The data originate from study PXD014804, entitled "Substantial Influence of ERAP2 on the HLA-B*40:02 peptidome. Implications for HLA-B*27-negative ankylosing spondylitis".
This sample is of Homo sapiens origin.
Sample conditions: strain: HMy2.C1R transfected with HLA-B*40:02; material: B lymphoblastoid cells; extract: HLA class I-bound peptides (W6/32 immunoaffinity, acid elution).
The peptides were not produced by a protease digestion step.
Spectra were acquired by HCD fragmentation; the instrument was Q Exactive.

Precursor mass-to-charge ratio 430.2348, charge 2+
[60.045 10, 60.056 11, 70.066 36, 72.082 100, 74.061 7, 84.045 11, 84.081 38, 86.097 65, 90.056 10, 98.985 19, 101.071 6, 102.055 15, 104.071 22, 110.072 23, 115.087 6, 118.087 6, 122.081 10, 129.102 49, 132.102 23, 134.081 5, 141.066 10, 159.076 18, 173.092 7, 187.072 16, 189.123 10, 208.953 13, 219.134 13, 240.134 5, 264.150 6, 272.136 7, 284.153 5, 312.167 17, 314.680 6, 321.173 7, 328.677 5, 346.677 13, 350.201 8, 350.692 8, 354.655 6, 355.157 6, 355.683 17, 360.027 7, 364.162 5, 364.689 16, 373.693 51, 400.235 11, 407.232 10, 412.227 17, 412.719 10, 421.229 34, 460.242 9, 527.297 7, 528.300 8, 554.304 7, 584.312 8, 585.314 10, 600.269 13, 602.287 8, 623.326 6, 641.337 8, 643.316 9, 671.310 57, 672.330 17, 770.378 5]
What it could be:
#1 RDKPGSSL | fairly high, 95%
Molecular formula: C35H62N12O13
Calculated monoisotopic mass: 858.4559 Da
Precursor error: -1.0 ppm
Share of listed intensity explained: 32%
Bond coverage: 5 of 7
Protein match: SHC SH2 domain-binding protein 1 (SHCBP1, Q8NEM2)
Taxon: Homo sapiens
Fragment ions:
60.045 immonium S
70.066 immonium P
84.081 immonium K-NH3
86.097 immonium L/I
132.102 y1
219.134 y2
272.136 b2
312.167 b6-H2O²⁺
321.173 b6²⁺
355.683 b7-H2O²⁺
364.689 b7²⁺
400.235 b3
421.229 precursor-H2O²⁺
460.242 y5
554.304 b5
623.326 b6-H2O
641.337 b6